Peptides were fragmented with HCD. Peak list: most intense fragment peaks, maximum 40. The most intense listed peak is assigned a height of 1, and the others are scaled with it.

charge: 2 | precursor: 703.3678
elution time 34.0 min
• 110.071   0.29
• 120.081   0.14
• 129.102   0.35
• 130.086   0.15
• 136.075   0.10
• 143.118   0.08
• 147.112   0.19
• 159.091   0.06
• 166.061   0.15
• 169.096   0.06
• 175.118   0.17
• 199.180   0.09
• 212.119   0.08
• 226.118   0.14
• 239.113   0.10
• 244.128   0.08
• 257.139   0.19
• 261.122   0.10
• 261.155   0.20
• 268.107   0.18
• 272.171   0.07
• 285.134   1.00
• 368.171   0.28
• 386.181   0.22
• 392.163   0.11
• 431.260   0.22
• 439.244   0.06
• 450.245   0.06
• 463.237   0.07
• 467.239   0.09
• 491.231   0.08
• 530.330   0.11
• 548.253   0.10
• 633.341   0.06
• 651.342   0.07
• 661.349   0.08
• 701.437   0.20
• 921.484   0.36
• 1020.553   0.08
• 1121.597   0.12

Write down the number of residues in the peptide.
Its length is 12 residues.

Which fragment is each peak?
- 147.112: y1
- 261.155: y2
- 431.260: y4
- 530.330: y5
- 921.484: y8
- 1020.553: y9
- 1121.597: y10
- 285.134: b2
- 386.181: b3
- 129.102: y1-H2O
- 130.086: y1-NH3
- 244.128: y2-NH3
- 368.171: b3-H2O
- 467.239: b4-H2O
- 257.139: a2
- 239.113: internal HT
- 261.122: internal PY
- 392.163: internal PYM
- 491.231: internal VPYM
- 548.253: internal PYMVG
- 110.071: immonium H
- 120.081: immonium F
- 136.075: immonium Y

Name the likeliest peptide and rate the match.
FHTVPYMVGINK (0.99)

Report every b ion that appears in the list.
b2 and b3.

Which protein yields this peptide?
Liver carboxylesterase 1 (CES1, P23141), residues 341 to 352.